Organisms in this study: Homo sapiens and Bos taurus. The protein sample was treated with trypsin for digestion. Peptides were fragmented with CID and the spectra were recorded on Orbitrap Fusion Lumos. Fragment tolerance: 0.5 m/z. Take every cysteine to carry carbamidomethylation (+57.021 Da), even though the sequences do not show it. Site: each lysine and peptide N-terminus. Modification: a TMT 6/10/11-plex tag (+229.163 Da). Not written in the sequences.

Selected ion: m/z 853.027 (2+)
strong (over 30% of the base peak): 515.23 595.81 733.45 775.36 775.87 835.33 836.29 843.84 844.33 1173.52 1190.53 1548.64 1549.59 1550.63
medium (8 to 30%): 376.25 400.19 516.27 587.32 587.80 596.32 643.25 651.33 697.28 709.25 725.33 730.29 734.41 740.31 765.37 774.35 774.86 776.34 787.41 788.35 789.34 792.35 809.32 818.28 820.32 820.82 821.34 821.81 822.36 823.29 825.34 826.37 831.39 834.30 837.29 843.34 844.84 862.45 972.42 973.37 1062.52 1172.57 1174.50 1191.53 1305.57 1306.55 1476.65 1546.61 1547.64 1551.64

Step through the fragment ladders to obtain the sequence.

Charge 2+ and m/z 853.027 put the neutral mass of the precursor at 1704.039 Da.

From the C-terminus, the y series, with water plus one proton (19.018) as its origin:
y1 376.25: +357.23 = K(+229.16)
y2 733.45: +357.20 = K(+229.16)
y3 862.45: +129.00 = E
y5 1062.52: +200.07 = a gap (could be A + E, or L/I + S, or T + V, in either order)
y6 1190.53: +128.01 = Q
y7 1305.57: +115.04 = D
From the final y ion to the whole peptide (MH+): 399.48 = a gap (could be A + V, or G + L/I, after taking off the terminal +229.16, in either order)

Starting from a proton (1.007), the b series reads from the N-terminus:
b2 400.19: +399.18 = a gap (could be A + V, or G + L/I, after taking off the terminal +229.16, in either order)
b3 515.23: +115.04 = D
b4 643.25: +128.02 = Q
b5 730.29: +87.04 = S
b6 843.34: +113.05 = L/I
b7 972.42: +129.08 = E
The last b ion falls 714.62 short of MH+ minus water, which corresponds to perhaps K(+229.16) + K(+229.16)

Together the steps give <399.18>DQSLEKK, with each open stretch written as its mass. Any L could be I.

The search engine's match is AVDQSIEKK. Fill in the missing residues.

The gap of 399.18 is [TMT6plex]-AV, calculated 399.268.
The whole peptide comes to 1704.039 Da, against 1704.039 measured.

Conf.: very strong, 99%
Assigned peaks: 376.25 (y1), 400.19 (b2), 515.23 (b3), 516.27 (b3 isotope), 595.81 (y6++), 643.25 (b4), 730.29 (b5), 733.45 (y2), 734.41 (y2 isotope), 825.34 (b6-H2O), 843.34 (b6), 844.33 (p-H2O++), 862.45 (y3), 972.42 (b7), 973.37 (b7 isotope), 1062.52 (y5), 1190.53 (y6), 1191.53 (y6 isotope), 1305.57 (y7), 1306.55 (y7 isotope)